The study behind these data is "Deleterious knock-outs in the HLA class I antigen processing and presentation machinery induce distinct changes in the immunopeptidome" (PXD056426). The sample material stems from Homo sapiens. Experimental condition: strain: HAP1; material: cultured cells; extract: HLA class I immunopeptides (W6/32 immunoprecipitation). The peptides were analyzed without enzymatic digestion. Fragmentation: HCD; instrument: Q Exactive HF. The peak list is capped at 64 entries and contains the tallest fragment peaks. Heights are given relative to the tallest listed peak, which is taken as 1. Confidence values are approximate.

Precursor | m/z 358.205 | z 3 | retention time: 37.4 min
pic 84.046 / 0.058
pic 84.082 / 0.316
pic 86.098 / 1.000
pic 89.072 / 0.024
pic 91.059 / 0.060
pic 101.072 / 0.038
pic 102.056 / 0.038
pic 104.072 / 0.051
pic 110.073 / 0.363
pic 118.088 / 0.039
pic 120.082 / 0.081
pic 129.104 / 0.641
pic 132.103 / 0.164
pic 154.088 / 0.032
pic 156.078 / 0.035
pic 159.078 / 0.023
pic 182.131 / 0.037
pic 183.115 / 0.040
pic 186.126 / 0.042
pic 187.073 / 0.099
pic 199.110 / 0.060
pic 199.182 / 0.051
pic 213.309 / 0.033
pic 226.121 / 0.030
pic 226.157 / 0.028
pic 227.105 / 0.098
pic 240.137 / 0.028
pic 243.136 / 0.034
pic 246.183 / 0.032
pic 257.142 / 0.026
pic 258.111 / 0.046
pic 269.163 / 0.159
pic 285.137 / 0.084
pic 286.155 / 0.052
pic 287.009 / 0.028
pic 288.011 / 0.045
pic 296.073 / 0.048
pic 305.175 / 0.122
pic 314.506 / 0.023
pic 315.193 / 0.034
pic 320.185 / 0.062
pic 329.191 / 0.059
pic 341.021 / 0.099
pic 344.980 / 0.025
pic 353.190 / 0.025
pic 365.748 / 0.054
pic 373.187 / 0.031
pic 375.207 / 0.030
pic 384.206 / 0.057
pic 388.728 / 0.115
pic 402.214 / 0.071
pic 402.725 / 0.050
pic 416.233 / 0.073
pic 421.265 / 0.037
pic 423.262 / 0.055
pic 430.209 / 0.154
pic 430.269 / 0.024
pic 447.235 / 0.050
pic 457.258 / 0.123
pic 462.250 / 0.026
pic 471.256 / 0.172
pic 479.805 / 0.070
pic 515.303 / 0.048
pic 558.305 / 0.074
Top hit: RESGKVFHL
Confidence in the match: 0.99
Modified residues: none | Elemental formula: C48H77N15O13 | From protein: Zinc finger protein 117 (ZNF117, Q03924) | Organism: Homo sapiens
Peak labels: 84.05 Imm-E-H2O, 84.08 Imm-K-NH3, 86.10 Imm-L/I, 102.06 Imm-E, 110.07 Imm-H, 120.08 Imm-F, 132.10 y1, 186.13 internal GK, 257.14 internal FH-CO, 269.16 y2, 285.14 internal FH, 286.16 b2, 320.19 b6-H2O^2, 329.19 b6^2, 373.19 b3, 384.21 internal VFH, 402.21 a4, 402.73 b7^2, 416.23 y3, 430.21 b4, 462.25 b8-H2O^2, 471.26 b8^2, 515.30 y4, 558.31 b5